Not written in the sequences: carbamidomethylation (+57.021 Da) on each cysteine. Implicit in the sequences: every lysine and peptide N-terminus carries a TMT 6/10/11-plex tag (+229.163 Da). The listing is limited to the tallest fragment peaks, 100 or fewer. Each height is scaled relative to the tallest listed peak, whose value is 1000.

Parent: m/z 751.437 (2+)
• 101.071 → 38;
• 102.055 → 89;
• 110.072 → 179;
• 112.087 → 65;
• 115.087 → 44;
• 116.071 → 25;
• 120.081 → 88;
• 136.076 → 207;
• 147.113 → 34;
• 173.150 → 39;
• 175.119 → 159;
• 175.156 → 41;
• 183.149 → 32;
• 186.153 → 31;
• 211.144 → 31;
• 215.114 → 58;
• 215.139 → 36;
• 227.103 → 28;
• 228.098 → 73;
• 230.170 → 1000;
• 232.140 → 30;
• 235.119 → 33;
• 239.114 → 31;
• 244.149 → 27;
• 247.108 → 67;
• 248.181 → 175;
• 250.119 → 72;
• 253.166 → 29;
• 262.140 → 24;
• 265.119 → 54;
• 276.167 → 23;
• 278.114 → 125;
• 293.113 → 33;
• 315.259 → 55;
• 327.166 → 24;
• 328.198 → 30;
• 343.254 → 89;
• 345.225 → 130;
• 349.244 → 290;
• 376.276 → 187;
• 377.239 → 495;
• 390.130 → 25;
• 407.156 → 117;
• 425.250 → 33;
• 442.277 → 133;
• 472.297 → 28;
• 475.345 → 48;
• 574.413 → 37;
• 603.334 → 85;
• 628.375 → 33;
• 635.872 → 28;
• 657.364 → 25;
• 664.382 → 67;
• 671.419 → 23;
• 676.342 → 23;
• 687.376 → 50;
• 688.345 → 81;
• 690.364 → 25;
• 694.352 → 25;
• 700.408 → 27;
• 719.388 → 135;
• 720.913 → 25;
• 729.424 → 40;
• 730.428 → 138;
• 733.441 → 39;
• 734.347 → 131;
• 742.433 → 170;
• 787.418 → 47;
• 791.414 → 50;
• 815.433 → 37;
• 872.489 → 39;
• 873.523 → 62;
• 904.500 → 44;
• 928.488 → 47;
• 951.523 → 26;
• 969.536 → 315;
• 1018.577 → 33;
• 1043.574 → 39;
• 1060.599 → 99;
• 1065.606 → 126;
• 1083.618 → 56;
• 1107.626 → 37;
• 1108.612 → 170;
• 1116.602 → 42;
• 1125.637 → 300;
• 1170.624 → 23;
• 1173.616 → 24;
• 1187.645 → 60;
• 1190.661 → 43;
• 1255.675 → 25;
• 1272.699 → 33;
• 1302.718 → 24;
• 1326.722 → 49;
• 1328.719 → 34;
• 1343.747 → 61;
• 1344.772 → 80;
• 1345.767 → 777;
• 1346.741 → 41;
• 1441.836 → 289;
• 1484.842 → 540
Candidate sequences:
1) FPESTLRPLGR (confident, 99%)
Mods: only the fixed ones; Calculated monoisotopic mass: 1500.8616 Da; Cleavages seen: 9 of 10; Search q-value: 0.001
Fragment matches:
175.119 y1
232.140 y2
345.225 y3
442.277 y4
1125.637 y10
377.239 b1
603.334 b3
690.364 b4
791.414 b5
904.500 b6
1060.599 b7
635.872 b9²⁺
664.382 b10²⁺
215.114 y2-NH3
328.198 y3-NH3
425.250 y4-NH3
1107.626 y10-H2O
1108.612 y10-NH3
1043.574 b7-NH3
349.244 a1
742.433 prec-H2O²⁺
102.055 Imm-E
112.087 Imm-R-NH3
120.081 Imm-F
230.170 cleaved tag

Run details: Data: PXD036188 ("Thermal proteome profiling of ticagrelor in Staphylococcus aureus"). The sample analysed here came from Staphylococcus aureus. Experimental condition: tmt mix: ticagrelor doses and temperatures (2D thermal proteome profiling). Peptides were generated by digestion with trypsin. Instrument of acquisition: Q Exactive.